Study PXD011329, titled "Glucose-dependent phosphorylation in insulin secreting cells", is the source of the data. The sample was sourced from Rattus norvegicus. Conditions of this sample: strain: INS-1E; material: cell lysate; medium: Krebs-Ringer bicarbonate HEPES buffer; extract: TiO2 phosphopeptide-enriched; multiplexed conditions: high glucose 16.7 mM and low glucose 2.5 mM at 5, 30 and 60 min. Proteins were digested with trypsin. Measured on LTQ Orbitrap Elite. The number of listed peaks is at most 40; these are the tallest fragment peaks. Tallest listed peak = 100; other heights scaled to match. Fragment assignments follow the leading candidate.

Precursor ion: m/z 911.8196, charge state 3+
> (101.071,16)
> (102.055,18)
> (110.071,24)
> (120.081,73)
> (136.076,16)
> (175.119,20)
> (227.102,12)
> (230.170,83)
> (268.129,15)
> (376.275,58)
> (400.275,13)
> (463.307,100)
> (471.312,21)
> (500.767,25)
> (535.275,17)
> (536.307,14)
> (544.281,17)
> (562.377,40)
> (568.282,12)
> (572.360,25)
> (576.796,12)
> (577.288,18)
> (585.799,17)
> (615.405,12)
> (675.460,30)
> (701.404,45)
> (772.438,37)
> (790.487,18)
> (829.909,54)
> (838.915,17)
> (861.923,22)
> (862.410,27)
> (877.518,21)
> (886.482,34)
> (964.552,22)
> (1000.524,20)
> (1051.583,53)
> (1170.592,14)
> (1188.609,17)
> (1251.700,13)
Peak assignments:
  376.275 y(1)
  463.307 y(2)
  562.377 y(3)
  675.460 y(4)
  790.487 y(5)
  877.518 y(6)
  964.552 y(7)
  1051.583 y(8)
  1251.700 y(10)
  400.275 b(2)
  471.312 b(3)
  572.360 b(4)
  701.404 b(5)
  772.438 b(6)
  886.482 b(7)
  1000.524 b(8)
  1188.609 b(10)
  1170.592 b(10)-18
  102.055 immonium E
  120.081 immonium F
  230.170 tag ion
Rank 1: [+229.1629]-AVATEANNSTFFSISSSDLVSK[+229.1629] (confidence 99%)
Chemical formula: C114[13C]8H195N27[15N]2O41
Precursor mass error: +3.5 ppm
Share of listed intensity explained: 67%
Backbone bonds with an ion: 17 of 21
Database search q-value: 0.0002
From protein: Vacuolar protein sorting 4 homolog B (Vps4b, A0ABK0L781)
Observed mass: 2732.437 Da